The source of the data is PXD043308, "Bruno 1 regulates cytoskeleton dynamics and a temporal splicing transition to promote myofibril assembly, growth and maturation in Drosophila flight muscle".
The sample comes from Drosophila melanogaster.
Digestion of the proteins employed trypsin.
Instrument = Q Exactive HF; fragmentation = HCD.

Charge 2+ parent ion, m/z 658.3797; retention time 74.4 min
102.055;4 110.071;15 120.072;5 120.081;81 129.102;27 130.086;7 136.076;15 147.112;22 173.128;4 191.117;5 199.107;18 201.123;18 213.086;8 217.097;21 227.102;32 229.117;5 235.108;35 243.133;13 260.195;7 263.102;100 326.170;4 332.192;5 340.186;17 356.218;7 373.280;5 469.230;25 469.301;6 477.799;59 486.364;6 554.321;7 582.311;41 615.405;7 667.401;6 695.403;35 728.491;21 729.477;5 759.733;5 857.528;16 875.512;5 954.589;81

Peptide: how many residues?
11 residues in total.

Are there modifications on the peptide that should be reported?
Nope.

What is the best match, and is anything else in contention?
FDVPEIELIIK [99%]

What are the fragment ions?
147.112 y1, 260.195 y2, 373.280 y3, 486.364 y4, 615.405 y5, 728.491 y6, 857.528 y7, 954.589 y8, 477.799 y8(2+), 263.102 b2, 129.102 y1-18, 130.086 y1-17, 235.108 a2, 199.107 int. PE-28, 227.102 int. PE, 243.133 int. EI, 326.170 int. VPE, 340.186 int. PEI, 356.218 int. IEL, 469.230 int. PEIE, 469.301 int. IELI, 582.311 int. PEIEL, 102.055 imm E, 120.081 imm F

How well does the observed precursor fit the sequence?
Theory gives m/z 658.3790; the error is then +1.0 ppm.